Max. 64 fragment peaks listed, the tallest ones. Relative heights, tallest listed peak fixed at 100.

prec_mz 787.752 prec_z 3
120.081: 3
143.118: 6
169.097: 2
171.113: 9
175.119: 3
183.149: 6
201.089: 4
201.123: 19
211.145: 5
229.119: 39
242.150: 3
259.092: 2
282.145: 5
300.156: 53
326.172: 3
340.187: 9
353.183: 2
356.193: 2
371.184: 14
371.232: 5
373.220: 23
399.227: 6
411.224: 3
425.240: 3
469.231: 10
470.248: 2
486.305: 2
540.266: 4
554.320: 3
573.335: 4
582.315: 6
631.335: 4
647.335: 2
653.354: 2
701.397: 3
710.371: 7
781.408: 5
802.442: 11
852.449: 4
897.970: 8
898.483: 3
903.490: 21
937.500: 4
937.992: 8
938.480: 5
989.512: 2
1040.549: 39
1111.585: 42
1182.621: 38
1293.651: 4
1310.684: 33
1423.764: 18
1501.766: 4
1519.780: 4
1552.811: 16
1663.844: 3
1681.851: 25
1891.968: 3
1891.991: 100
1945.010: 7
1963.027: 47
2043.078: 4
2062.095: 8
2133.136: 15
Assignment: VEAVAPLEELQAAHTTQSIPTR
Conf.: 99%
Could also be: -
PTMs: none
Chemical formula: C102H169N29O35
Theoretical neutral mass: 2360.2336 Da
Share of listed intensity explained: 90%
Backbone bonds with an ion: 19 of 21
Protein match: Atypical kinase COQ8B, mitochondrial-like (LOC113500061, A0A7E5W7P9)
Observed mass: 2360.234 Da
Stretches of unproven order: V1-E2, P20-T21
Peaks accounted for:
ion	m/z
y1	175.12
y3	373.22
y4	486.31
y5	573.34
y6	701.40
y7	802.44
y8	903.49
y9	1040.55
y10	1111.59
y11	1182.62
y12	1310.68
y13	1423.76
y14	1552.81
y15	1681.85
y16(2+)	897.97
y17	1891.99
y18	1963.03
y19	2062.10
y20	2133.14
b2	229.12
b3	300.16
b4	399.23
b9	938.48
y3-NH3	356.19
y12-NH3	1293.65
y12-NH3(2+)	647.34
y15-H2O	1663.84
y17-H2O(2+)	937.50
y17-NH3(2+)	937.99
y18-H2O	1945.01
b3-H2O	282.15
a2	201.12
a4	371.23
internal AV-CO	143.12
internal AP	169.10
internal AV	171.11
internal PL-CO	183.15
internal PL	211.15
internal LQ	242.15
internal EE	259.09
internal PLE	340.19
internal APLE	411.22
internal PLEE	469.23
internal PLEEL	582.32
internal PLEELQ	710.37

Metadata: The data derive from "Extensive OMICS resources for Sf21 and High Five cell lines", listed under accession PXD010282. Species in the dataset: Spodoptera frugiperda and Trichoplusia ni. Conditions of this sample: strain: High Five; material: cells; extract: tryptic peptides, high pH reversed-phase prefractionated; method: MaxQuant Andromeda peak list, HCD FTMS. The peptides result from digestion with trypsin. Fragments with a clear isotope pattern were recalculated as singly charged ions.